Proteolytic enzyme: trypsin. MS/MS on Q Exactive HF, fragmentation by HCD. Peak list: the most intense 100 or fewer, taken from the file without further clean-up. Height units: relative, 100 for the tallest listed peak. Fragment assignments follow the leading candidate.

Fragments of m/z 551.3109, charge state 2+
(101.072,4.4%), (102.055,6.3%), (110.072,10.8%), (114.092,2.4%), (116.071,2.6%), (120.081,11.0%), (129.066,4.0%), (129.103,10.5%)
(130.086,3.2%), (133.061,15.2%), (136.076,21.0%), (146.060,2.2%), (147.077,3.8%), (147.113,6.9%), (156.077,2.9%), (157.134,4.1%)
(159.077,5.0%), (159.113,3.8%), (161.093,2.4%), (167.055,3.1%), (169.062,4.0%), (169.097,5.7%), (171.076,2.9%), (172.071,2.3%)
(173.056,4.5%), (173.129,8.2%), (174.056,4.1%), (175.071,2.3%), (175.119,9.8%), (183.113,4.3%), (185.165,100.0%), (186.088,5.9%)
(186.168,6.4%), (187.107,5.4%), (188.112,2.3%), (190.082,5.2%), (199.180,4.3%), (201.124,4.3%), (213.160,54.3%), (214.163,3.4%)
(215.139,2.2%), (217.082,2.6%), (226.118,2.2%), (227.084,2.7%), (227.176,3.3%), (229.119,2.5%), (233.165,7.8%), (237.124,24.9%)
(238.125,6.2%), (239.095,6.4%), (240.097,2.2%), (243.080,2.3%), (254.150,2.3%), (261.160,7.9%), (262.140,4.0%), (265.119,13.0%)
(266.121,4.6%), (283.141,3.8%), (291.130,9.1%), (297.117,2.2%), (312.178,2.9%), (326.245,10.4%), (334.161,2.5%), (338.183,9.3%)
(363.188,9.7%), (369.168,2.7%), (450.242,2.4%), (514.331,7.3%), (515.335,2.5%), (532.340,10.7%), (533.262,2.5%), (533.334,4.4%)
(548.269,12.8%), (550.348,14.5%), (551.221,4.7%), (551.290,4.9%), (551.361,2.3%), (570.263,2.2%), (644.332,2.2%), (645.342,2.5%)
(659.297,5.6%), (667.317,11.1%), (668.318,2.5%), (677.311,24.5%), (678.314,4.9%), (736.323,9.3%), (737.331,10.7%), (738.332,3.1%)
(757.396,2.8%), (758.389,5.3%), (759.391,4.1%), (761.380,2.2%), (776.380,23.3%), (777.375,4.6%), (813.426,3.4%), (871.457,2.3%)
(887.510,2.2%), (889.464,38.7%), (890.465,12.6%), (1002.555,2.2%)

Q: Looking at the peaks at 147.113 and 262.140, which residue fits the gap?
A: Difference 115.027, in line with aspartate (D) (residue mass 115.027).

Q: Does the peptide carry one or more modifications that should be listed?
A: The answer is no.

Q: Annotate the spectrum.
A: 147.113 is y1 +K; 262.140 is y2 +D; 363.188 is y3 +T; 548.269 is y5 +GQ; 677.311 is y6 +E; 776.380 is y7 +V; 889.464 is y8 +L; 1002.555 is y9 +I; 213.160 is b2 +VI; 326.245 is b3 +L; 129.103 is y1-H2O; 130.086 is y1-NH3; 659.297 is y6-H2O; 871.457 is y8-H2O; 185.165 is a2; 186.088 is int(GQ); 199.180 is int(IL-CO); 201.124 is int(VE-CO); 217.082 is int(TD); 227.176 is int(IL); 229.119 is int(VE); 101.072 is Q immonium; 102.055 is E immonium; 186.168 is a2 13C; 214.163 is b2 13C; 678.314 is y6 13C; 890.465 is y8 13C

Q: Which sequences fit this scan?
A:
1) VILVEGQTDK	0.99